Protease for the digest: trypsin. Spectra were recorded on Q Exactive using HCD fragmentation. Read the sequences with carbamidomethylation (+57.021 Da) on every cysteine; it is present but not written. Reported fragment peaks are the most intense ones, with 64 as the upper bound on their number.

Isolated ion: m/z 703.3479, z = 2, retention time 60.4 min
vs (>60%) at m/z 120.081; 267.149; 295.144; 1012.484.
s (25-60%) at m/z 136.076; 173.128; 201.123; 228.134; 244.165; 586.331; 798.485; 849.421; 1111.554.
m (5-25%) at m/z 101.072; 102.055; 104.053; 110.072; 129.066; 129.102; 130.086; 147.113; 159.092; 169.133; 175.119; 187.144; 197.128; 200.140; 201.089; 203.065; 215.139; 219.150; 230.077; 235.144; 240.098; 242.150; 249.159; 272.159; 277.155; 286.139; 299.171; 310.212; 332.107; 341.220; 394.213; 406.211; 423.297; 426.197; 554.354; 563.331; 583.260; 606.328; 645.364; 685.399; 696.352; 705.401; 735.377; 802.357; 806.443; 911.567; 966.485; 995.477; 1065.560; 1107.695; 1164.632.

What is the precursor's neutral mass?
1404.681 Da, found by subtracting 1.00728 from the m/z and multiplying the difference by 2.

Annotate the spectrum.
y1: 175.119
y4: 563.331
y6: 735.377
y7: 849.421
y8: 1012.484
y9: 1111.554
b2: 295.144
b3: 394.213
a2: 267.149
int LQ: 242.150
int GDL: 286.139
Q immonium: 101.072
F immonium: 120.081
Y immonium: 136.076

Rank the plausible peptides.
- FFVYNGDLQFR (confidence 0.99)

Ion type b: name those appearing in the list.
b2 and b3.

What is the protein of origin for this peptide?
Uncharacterized protein (PSYICH_LOCUS9051, A0A9P0GAM3), residues 489 to 499.

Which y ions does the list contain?
y1, y4, y6, y7, y8 and y9.